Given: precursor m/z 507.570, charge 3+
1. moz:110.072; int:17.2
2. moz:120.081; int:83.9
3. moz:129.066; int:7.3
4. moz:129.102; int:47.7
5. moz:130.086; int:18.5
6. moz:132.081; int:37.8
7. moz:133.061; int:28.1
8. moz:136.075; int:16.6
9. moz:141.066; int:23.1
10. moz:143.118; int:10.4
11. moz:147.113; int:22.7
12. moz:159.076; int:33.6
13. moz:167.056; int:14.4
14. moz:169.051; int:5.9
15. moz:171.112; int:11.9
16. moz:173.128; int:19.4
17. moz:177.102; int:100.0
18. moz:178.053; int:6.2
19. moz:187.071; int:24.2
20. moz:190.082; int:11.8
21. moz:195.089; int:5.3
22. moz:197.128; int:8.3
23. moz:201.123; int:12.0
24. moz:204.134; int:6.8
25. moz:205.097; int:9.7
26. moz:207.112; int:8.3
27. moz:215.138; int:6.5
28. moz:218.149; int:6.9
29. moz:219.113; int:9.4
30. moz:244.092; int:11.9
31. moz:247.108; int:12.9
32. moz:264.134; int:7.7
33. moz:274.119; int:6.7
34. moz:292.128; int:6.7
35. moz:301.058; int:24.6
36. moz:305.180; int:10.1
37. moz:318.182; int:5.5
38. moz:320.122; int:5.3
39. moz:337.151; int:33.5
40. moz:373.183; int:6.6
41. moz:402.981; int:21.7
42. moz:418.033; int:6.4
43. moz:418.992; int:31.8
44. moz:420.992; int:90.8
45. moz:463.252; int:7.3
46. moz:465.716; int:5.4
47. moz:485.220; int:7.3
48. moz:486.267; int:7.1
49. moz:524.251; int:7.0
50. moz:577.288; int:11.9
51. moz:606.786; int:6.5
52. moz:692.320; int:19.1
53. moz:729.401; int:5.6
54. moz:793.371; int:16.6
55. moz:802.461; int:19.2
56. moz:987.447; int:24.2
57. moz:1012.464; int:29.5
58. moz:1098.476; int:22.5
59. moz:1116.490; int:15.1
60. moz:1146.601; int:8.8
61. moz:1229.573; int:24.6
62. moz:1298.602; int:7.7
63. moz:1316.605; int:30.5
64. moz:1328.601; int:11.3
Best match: (+57.02)-FSIEGHTDNTGSAK
ID confidence: good
Modified residues: carbamidomethylation on the N-terminus
Calculated monoisotopic mass: 1519.6903 Da
Intensity explained: 53%
From protein: Thrombospondin type 3 repeat-containing protein (SAMN05444388_109118, A0A1M5S404)
Protein positions: 408-421
Observed mass: 1519.688 Da
Peak assignments:
Imm-H: 110.07
Imm-F: 120.08
y(1)-H2O: 129.10
y(1)-NH3: 130.09
int(TG-H2O): 141.07
y(1): 147.11
int(TG): 159.08
a(1): 177.10
int(EG): 187.07
int(GH): 195.09
y(2)-NH3: 201.12
b(1): 205.10
y(2): 218.15
a(2): 264.13
b(2)-H2O: 274.12
b(2): 292.13
y(3): 305.18
y(5): 463.25
y(9) 2+: 465.72
y(10)-H2O 2+: 485.22
y(6): 577.29
y(7): 692.32
y(8): 793.37
y(10): 987.45
y(11)-H2O: 1098.48
y(11): 1116.49
y(12): 1229.57
y(13)-H2O: 1298.60
y(13): 1316.61

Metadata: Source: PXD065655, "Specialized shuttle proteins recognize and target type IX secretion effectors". Taxonomy: Flavobacterium johnsoniae. Experimental condition: strain: CJ1827 (streptomycin-resistant derivative of ATCC 17061); material: cell lysate; medium: Casitone Yeast Extract (CYE); extract: anti-GFP co-immunoprecipitation after DSSO cross-linking. The protease used was trypsin. Instrument | Q Exactive Plus. Fragment m/z values are singly charged equivalents where a charge could be assigned, and as recorded otherwise.